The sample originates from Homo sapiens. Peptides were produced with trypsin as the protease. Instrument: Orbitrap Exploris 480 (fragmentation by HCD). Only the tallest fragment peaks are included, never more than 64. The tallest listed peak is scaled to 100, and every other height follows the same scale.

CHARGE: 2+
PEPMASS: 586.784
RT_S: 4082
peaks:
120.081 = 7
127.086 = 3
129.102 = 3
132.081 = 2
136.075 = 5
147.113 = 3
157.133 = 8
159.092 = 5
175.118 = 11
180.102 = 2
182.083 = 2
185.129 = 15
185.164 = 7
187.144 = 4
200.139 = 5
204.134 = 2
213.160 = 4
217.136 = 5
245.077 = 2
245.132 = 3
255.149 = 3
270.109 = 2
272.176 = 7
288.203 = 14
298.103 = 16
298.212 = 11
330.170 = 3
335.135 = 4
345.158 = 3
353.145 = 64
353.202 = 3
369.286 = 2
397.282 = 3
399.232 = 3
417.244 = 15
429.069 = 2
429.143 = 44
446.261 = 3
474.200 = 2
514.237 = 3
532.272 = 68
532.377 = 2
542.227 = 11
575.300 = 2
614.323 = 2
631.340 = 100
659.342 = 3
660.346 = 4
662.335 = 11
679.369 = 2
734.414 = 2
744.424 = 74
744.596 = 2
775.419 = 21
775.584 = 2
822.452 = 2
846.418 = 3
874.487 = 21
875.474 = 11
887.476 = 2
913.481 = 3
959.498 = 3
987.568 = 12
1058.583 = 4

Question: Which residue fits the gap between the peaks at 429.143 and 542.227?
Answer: That is a gap of 113.084, so it matches leucine or isoleucine (L/I) (residue mass 113.084).

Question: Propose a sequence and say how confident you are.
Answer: (pyro)-QDAMLVDELR (almost certain, 99%)

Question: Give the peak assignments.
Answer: y1 +R at 175.118 | y2 +L at 288.203 | y3 +E at 417.244 | y4 +D at 532.272 | y5 +V at 631.340 | y6 +L at 744.424 | b3 +(pyro)-QDA at 298.103 | b4 +M at 429.143 | b5 +L at 542.227 | y3-H2O at 399.232 | a3 at 270.109 | int(LV-CO) at 185.164 | int(LV) at 213.160 | int(ML-CO) at 217.136 | int(DE) at 245.077 | int(ML) at 245.132

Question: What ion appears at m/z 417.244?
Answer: m/z 417.244 is assigned as y3, that is, the last 3 residues (ELR), charge 1+.

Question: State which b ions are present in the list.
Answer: b3, b4 and b5.

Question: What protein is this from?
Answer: Eosinophil peroxidase (EPX, P11678), residues 532 to 541.

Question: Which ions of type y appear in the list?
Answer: y1, y2, y3, y4, y5 and y6.